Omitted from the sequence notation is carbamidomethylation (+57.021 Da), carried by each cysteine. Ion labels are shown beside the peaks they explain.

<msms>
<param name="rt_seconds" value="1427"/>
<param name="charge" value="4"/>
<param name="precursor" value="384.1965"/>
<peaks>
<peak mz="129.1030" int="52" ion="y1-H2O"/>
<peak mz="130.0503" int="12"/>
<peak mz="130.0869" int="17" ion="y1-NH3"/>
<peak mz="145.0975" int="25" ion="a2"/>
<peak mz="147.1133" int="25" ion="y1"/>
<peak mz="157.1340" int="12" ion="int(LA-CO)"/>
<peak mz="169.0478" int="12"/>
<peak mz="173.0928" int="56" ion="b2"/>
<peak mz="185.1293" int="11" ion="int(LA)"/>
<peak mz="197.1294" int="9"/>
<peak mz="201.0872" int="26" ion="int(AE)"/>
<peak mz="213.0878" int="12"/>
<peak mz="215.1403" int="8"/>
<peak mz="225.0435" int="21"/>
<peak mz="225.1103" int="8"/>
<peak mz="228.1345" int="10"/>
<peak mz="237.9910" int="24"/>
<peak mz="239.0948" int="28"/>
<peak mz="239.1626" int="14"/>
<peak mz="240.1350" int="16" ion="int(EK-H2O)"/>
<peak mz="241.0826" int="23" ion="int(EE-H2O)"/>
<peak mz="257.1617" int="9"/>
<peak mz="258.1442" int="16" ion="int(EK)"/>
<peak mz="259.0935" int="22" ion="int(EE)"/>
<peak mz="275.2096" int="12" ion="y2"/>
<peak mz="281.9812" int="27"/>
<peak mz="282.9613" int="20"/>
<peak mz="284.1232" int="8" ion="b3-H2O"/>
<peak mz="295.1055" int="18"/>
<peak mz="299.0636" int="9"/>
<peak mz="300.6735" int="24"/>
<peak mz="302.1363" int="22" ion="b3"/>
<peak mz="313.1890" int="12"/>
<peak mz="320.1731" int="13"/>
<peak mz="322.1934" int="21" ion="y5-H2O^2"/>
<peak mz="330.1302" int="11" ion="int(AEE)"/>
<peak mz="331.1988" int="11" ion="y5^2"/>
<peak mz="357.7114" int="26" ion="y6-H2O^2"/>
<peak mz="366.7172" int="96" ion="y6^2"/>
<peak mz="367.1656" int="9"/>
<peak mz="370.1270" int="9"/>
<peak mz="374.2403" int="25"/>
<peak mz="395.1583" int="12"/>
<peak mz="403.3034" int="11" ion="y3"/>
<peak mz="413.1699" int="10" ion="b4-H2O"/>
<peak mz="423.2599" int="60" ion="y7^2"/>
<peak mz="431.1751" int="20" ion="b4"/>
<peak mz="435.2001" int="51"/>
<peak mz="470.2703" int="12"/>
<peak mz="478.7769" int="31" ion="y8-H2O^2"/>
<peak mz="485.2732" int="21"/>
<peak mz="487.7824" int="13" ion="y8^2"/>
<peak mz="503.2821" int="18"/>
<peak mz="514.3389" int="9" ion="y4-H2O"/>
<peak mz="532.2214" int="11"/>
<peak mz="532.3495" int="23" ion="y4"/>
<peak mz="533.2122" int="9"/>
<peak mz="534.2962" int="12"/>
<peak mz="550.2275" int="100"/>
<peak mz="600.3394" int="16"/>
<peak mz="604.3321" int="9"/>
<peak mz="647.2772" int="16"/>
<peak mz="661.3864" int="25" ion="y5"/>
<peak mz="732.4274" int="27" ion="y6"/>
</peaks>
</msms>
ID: TAEEEELAEEKKK
Estimated confidence: 0.99
Formula: C64H108N16O27 | Calculated mass: 1532.7570 Da | Matched intensity: 54% | Bond coverage: 11 of 12 | Source protein: Nucleolar protein 8 (NOL8, Q76FK4) | Location: 902-914 | Organism: Homo sapiens | Order not shown by the fragments: T1-A2

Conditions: Taxon: Homo sapiens. The digesting enzyme was trypsin. The fragmentation method was HCD.